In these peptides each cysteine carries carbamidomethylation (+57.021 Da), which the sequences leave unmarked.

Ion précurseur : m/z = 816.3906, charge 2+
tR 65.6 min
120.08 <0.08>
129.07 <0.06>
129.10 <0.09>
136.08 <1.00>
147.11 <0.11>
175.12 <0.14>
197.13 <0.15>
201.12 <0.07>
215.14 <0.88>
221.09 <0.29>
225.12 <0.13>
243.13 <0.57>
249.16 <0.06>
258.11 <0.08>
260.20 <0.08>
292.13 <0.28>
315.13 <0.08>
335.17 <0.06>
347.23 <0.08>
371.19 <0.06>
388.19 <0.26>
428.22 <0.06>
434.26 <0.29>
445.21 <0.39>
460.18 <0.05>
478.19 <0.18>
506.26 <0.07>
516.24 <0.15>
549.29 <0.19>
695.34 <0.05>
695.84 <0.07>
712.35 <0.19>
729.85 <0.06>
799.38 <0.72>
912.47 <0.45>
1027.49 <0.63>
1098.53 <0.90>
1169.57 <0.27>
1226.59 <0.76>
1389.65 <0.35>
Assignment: ELYGAADISYDSSIK (prob. 0.99)
Mods: none
Elemental formula: C72H110N16O27
Monoisotopic mass: 1630.7726 Da
Cleavages seen: 13 of 14
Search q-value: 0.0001
Order not fixed by the main ion series: E1-L2
Interpreted peaks:
Imm-Y 136.08
y10 1098.53
a2 215.14
y12 1226.59
y7 799.38
y9 1027.49
b2 243.13
y8 912.47
b4-H2O 445.21
y13 1389.65
internal YG 221.09
y4 434.26
internal YGA 292.13
y11 1169.57
b3-H2O 388.19
y5 549.29
y6 712.35
b5-H2O 516.24
b2-H2O 225.12
y1 147.11
y1-H2O 129.10
internal GAAD 315.13
y3 347.23
internal AAD 258.11
y2 260.20
y13^2 isotope 695.84
internal IS 201.12
internal AADI 371.19
internal GA 129.07
y13^2 695.34

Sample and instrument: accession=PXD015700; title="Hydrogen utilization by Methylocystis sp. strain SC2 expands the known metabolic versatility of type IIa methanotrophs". The sample was taken from Methylocystis hydrogenophila. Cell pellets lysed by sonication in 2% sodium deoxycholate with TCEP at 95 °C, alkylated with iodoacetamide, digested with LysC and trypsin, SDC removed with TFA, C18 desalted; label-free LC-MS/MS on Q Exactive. Recorded for this sample: strain: SC2; material: cells. The digest was prepared with trypsin. Instrument | Q Exactive.